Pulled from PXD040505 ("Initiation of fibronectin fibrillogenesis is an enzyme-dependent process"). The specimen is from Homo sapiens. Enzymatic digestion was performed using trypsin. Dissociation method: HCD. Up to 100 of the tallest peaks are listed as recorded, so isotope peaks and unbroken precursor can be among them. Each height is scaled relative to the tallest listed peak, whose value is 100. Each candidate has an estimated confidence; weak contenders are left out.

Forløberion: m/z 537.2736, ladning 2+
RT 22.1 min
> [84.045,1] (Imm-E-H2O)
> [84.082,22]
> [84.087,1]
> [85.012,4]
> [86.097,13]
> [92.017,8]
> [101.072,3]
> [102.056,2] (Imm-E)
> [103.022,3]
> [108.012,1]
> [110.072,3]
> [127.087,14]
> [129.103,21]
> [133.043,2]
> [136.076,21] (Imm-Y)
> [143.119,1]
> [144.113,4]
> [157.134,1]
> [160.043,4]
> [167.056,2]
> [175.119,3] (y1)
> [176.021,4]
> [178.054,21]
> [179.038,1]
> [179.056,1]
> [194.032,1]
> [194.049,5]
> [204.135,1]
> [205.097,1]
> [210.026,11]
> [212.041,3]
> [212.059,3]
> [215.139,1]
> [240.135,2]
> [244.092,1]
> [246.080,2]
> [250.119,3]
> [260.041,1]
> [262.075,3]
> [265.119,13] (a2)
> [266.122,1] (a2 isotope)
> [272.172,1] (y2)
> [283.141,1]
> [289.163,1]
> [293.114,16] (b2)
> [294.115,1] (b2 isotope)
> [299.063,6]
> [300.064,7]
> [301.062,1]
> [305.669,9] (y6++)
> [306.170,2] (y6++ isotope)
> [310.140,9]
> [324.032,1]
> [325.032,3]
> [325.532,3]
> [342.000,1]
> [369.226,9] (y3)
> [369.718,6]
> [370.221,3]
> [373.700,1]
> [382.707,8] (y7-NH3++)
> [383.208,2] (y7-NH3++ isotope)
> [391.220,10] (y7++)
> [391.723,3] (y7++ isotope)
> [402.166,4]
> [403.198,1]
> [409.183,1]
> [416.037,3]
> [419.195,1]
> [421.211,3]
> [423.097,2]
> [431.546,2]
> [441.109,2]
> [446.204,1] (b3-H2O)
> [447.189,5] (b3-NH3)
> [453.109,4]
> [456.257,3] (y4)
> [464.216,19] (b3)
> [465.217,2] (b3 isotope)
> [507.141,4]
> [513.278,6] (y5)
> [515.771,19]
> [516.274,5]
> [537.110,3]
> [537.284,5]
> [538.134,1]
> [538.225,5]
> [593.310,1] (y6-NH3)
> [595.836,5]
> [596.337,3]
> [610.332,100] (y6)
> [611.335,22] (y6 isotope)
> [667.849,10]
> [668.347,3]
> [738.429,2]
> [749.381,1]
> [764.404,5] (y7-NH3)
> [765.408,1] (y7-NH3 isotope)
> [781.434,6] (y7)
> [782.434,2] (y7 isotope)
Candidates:
1) YEK(+43.01)PGSPPR [0.90]
PTMs: carbamylation on K3
Formula: C47H72N14O15
Monoisotopic mass: 1072.5302 Da
Precursor mass error: +2.3 ppm
Explained intensity: 48%
Cleavages seen: 7 of 8
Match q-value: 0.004
Protein match: Fibronectin (FN1, P02751)
Species: Homo sapiens
Measured neutral mass: 1072.533 Da